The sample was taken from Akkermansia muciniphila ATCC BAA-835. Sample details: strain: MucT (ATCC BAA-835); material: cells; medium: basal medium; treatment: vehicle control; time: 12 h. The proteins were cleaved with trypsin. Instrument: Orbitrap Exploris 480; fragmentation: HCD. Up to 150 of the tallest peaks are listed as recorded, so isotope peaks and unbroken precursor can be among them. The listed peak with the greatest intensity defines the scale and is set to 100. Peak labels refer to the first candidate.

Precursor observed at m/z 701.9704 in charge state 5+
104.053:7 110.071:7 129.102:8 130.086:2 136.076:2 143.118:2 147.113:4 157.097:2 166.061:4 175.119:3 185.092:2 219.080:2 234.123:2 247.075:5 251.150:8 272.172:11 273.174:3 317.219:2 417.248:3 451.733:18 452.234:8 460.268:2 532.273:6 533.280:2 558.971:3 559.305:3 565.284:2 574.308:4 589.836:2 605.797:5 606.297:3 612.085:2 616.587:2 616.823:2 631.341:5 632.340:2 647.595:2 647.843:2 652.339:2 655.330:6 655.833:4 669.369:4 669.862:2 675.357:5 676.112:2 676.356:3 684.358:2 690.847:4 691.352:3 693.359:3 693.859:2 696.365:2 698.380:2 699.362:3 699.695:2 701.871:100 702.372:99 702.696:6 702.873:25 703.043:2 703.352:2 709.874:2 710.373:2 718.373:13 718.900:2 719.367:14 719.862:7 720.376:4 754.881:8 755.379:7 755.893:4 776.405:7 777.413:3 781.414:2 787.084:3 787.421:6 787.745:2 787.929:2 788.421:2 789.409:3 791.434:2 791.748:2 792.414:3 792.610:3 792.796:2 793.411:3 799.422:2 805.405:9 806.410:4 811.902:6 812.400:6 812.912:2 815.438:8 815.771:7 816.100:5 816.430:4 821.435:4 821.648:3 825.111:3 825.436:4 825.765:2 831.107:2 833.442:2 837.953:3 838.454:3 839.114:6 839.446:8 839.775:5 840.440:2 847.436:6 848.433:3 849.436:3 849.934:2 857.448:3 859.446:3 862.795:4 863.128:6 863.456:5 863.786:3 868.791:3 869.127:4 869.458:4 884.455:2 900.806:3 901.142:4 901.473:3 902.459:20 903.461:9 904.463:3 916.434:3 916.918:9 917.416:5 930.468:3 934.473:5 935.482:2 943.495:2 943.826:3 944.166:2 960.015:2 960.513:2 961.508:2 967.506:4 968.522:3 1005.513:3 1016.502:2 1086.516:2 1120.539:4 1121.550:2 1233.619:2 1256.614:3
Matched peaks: 147.113 -> y1+ +K, 417.248 -> y4+ +AQA, 532.273 -> y5+ +D, 631.341 -> y6+ +V, 718.373 -> y7+ +S, 805.405 -> y8+ +S, 902.459 -> y9+ +P, 451.733 -> y9++, 1016.502 -> y10+ +N, 247.075 -> b2+ +MD, 669.369 -> b13++, 718.900 -> b14++ +V, 837.953 -> b16++ +HT, 558.971 -> b16+++, 960.015 -> b18++ +PF, 868.791 -> b25+++, 129.102 -> y1-H2O+, 130.086 -> y1-NH3+, 884.455 -> y9-H2O+, 1256.614 -> y13-NH3+, 219.080 -> a2+, 104.053 -> imm M, 110.071 -> imm H, 452.234 -> y9++ iso1, 533.280 -> y5+ iso1, 559.305 -> b16+++ iso1, 632.340 -> y6+ iso1, 806.410 -> y8+ iso1, 838.454 -> b16++ iso1, 869.127 -> b25+++ iso1, 869.458 -> b25+++ iso2, 903.461 -> y9+ iso1, 904.463 -> y9+ iso2, 960.513 -> b18++ iso1
Proposed peptides:
- MDTSLKLHGLVAAVHTPFKADGSLNPSSVDAQAK | 0.90
Mods: none
Formula: C153H249N43O49S
Calculated mass: 3504.8035 Da
Cleavages seen: 13 of 33
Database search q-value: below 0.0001
Source protein: Dihydrodipicolinate synthetase (Amuc_1946, B2UNP3)
Protein positions: 1-34
Protein's organism: Akkermansia muciniphila
Stretches of unproven order: M1-D2, T3-A13, H15-T16, P17-F18, K19-L24, A31-A33